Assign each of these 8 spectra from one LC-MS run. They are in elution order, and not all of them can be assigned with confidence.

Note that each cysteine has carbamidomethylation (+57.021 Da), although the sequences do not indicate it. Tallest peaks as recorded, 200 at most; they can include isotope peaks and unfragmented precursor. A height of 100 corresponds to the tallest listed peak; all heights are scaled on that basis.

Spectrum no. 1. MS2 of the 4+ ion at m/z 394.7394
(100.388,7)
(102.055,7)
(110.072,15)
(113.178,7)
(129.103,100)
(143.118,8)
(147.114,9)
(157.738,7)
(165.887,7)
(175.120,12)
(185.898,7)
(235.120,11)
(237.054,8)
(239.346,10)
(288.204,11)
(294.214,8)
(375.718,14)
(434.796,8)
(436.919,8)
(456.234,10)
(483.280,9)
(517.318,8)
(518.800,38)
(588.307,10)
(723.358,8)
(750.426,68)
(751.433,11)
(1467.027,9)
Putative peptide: KVAVAAASKPHVEIR (fairly high)
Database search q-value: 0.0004
Labelled peaks: 175.120 y1 | 288.204 y2 | 750.426 y6 | 375.718 y6²⁺ | 483.280 y8²⁺ | 518.800 y9²⁺ | 102.055 immonium E | 110.072 immonium H | 751.433 y6 M+1

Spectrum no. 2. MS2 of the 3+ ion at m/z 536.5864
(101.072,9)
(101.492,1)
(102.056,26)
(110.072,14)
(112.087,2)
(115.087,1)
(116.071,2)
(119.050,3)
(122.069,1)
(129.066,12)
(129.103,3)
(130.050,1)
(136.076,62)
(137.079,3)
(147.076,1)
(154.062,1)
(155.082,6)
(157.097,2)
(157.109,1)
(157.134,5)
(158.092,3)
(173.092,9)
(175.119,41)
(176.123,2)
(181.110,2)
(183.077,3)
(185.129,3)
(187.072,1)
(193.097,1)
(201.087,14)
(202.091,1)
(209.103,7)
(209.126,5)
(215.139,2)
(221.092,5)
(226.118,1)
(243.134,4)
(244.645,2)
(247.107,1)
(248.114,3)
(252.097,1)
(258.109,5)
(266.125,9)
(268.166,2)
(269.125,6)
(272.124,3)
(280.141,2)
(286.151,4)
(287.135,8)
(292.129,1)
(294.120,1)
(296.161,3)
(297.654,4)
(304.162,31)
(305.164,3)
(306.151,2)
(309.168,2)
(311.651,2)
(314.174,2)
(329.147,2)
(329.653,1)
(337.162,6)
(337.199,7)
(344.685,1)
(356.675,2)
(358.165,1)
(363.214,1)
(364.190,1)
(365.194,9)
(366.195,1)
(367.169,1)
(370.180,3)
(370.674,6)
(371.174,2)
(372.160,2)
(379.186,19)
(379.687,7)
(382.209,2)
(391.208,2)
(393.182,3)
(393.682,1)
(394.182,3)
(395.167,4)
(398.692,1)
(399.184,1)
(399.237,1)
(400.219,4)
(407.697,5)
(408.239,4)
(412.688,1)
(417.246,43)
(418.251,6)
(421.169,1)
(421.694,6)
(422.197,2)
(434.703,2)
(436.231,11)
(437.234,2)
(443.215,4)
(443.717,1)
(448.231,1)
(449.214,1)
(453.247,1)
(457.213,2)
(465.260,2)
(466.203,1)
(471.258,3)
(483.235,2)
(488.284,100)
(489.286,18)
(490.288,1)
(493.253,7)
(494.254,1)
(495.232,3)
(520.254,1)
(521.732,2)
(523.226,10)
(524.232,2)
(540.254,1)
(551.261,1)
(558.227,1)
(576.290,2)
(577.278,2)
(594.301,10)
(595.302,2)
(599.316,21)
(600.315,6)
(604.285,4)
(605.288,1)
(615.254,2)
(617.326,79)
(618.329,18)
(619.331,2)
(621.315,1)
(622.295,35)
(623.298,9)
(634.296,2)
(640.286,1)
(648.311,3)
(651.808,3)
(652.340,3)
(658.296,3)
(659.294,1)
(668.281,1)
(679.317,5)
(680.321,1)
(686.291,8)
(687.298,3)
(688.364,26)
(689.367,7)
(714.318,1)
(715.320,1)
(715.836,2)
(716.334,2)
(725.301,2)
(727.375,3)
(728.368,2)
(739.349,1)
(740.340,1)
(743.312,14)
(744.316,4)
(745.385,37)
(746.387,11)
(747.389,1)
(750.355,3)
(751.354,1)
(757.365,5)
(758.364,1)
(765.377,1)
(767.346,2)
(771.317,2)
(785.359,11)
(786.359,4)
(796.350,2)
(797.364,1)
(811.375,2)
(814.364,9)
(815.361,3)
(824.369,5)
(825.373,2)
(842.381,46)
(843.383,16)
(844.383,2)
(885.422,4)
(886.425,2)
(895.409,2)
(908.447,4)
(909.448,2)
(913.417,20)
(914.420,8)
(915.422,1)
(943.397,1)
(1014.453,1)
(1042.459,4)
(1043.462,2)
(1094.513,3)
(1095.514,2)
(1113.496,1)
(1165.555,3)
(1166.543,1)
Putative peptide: EKNDLDEFEALER (fairly high)
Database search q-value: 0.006
Labelled peaks: 175.119 y1 | 304.162 y2 | 417.246 y3 | 209.126 y3²⁺ | 488.284 y4 | 244.645 y4²⁺ | 617.326 y5 | 309.168 y5²⁺ | 715.320 b6 | 358.165 b6²⁺ | 157.109 y1-H2O | 158.092 y1-NH3 | 286.151 y2-H2O | 287.135 y2-NH3 | 399.237 y3-H2O | 400.219 y3-NH3 | 471.258 y4-NH3 | 599.316 y5-H2O | 102.056 a1 | 296.161 internal EAL-H2O | 314.174 internal EAL | 443.215 internal EALE | 112.087 immonium R-NH3 | 176.123 y1 M+1 | 305.164 y2 M+1 | 418.251 y3 M+1 | 489.286 y4 M+1 | 490.288 y4 M+2 | 600.315 y5-H2O M+1 | 618.329 y5 M+1 | 619.331 y5 M+2

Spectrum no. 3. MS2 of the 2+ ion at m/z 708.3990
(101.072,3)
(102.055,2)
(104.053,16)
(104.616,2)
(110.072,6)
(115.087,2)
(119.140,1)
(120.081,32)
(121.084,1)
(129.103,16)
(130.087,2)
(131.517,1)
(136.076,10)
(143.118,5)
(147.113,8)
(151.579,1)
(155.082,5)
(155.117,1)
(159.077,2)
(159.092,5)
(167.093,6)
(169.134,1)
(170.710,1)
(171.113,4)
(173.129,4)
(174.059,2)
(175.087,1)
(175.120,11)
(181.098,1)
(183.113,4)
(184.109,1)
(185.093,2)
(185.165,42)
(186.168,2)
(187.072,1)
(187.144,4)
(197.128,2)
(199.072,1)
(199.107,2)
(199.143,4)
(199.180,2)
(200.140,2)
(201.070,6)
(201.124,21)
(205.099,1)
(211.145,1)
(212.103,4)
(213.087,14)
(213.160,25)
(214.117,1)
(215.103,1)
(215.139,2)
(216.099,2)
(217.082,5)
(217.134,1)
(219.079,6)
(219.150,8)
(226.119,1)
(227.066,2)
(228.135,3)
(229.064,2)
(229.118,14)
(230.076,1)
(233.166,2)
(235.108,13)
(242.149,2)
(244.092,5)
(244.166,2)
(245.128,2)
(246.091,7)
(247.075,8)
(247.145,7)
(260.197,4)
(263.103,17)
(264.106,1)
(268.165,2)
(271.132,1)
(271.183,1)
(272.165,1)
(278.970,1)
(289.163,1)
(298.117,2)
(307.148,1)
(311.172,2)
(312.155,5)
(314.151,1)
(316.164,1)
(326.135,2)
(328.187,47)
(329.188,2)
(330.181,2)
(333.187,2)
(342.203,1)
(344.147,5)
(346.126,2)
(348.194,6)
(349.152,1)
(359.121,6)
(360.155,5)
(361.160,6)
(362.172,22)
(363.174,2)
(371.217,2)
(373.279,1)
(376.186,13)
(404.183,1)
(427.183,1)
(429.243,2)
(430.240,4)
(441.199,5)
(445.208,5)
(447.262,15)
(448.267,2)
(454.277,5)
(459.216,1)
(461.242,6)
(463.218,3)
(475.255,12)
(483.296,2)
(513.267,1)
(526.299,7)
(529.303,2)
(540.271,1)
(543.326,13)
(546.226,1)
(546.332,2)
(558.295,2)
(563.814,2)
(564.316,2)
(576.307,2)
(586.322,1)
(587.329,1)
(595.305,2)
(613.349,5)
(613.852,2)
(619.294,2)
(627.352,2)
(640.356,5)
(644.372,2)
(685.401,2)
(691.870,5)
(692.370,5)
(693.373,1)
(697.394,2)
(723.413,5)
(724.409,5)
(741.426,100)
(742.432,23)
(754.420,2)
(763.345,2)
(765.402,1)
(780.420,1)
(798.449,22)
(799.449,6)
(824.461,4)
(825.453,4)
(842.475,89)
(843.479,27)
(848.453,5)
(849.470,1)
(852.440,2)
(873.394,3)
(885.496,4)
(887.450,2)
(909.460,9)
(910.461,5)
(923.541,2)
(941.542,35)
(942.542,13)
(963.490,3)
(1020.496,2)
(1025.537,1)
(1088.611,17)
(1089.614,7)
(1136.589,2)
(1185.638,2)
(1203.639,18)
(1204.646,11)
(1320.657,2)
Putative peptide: VLDFVTPTPLGTR (high)
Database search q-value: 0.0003
Labelled peaks: 175.120 y1 | 333.187 y3 | 543.326 y5 | 644.372 y6 | 741.426 y7 | 371.217 y7²⁺ | 842.475 y8 | 941.542 y9 | 1088.611 y10 | 1203.639 y11 | 213.160 b2 | 328.187 b3 | 475.255 b4 | 316.164 y3-NH3 | 429.243 y4-NH3 | 526.299 y5-NH3 | 627.352 y6-NH3 | 723.413 y7-H2O | 824.461 y8-H2O | 825.453 y8-NH3 | 1185.638 y11-H2O | 754.420 b7-H2O | 185.165 a2 | 447.262 a4 | 143.118 internal LG-CO | 159.077 internal GT | 171.113 internal LG | 173.129 internal VT-CO | 181.098 internal TP-H2O | 183.113 internal VT-H2O | 199.107 internal TP | 201.124 internal VT | 211.145 internal PL | 219.150 internal FV-CO | 229.118 internal LD | 235.108 internal DF-CO | 247.145 internal FV | 263.103 internal DF | 268.165 internal PLG | 330.181 internal FVT-H2O | 348.194 internal FVT | 362.172 internal DFV | 376.186 internal LDF | 463.218 internal DFVT | 120.081 immonium F | 121.084 immonium F M+1 | 186.168 a2 M+1 | 264.106 internal DF M+1 | 329.188 b3 M+1 | 363.174 internal DFV M+1 | 448.267 a4 M+1 | 742.432 y7 M+1 | 843.479 y8 M+1 | 942.542 y9 M+1 | 1089.614 y10 M+1 | 1204.646 y11 M+1

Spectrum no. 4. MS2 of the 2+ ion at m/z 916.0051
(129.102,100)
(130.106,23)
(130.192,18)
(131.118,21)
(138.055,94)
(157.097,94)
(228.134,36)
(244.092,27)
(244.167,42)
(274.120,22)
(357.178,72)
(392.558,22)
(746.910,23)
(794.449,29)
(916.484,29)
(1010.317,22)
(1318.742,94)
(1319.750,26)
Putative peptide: NLERRNHQPIVEGLR (low)
Labelled peaks: 1318.742 y11 | 228.134 b2 | 357.178 b3 | 1319.750 y11 M+1

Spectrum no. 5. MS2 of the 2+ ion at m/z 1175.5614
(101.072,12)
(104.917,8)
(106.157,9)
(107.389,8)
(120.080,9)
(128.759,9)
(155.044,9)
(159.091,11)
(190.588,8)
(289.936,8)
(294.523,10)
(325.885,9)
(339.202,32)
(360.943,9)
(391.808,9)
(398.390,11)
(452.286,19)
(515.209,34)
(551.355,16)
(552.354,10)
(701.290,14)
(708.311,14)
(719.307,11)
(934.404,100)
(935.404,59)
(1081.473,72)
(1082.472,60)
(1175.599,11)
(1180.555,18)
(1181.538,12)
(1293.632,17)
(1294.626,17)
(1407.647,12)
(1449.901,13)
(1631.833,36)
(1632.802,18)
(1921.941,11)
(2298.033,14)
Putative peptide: TTSGGEWPQILVFPEGTCTNR (fairly high)
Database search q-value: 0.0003
Labelled peaks: 708.311 y6 | 934.404 y8 | 1081.473 y9 | 1180.555 y10 | 1293.632 y11 | 1631.833 y14 | 719.307 b7 | 515.209 b6-H2O | 701.290 b7-H2O | 339.202 internal PQI | 452.286 internal PQIL | 551.355 internal PQILV | 101.072 immonium Q | 120.080 immonium F | 159.091 immonium W | 552.354 internal PQILV M+1 | 935.404 y8 M+1 | 1082.472 y9 M+1 | 1294.626 y11 M+1

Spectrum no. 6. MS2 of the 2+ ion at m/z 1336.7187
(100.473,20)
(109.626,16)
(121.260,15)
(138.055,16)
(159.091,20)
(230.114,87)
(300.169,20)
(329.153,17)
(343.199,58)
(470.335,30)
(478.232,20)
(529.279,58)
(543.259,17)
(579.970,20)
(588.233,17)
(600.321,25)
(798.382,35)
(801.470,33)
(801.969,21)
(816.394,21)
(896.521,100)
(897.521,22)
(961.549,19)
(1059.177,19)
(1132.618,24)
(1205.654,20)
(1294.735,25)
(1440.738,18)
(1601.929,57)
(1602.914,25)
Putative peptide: TQLWASEPGTPPLPTSLPSQNPILK (fairly high)
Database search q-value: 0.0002
Labelled peaks: 470.335 y4 | 896.521 y8 | 1294.735 y12 | 1601.929 y15 | 801.470 y15²⁺ | 230.114 b2 | 343.199 b3 | 529.279 b4 | 600.321 b5 | 816.394 b7 | 798.382 b7-H2O | 300.169 internal LW | 159.091 immonium W | 801.969 y15²⁺ M+1 | 897.521 y8 M+1

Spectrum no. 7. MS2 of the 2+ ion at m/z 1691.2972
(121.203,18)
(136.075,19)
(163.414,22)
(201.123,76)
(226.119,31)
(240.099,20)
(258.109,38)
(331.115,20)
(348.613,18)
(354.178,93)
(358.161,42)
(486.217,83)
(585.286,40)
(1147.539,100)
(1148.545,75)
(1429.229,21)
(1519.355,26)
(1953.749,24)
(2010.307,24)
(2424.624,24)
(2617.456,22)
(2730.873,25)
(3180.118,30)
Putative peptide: DIEQVPQQPTYVQALFDFDPQEDGELGFR (low)
Labelled peaks: 1147.539 y10 | 358.161 b3 | 486.217 b4 | 585.286 b5 | 201.123 a2 | 226.119 internal PQ | 240.099 internal EQ-H2O | 258.109 internal EQ | 354.178 internal PQQ | 136.075 immonium Y | 1148.545 y10 M+1

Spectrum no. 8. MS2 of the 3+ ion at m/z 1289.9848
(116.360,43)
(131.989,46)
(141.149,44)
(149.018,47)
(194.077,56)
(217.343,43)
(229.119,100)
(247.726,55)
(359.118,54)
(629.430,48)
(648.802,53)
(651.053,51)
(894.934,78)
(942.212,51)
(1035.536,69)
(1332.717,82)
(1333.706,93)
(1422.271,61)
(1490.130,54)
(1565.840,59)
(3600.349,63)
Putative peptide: DLIDDLKSELSGNFEQVIVGMMTPTVLYDVQELR (low)
Labelled peaks: 1035.536 y8 | 1332.717 y11 | 229.119 b2

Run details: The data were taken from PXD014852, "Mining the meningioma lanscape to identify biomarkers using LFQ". Source organism: Homo sapiens. Sample details: material: brain tumor tissue; clinical group: meningioma. The proteins were cleaved with trypsin. Acquisition details: instrument Q Exactive, fragmentation HCD.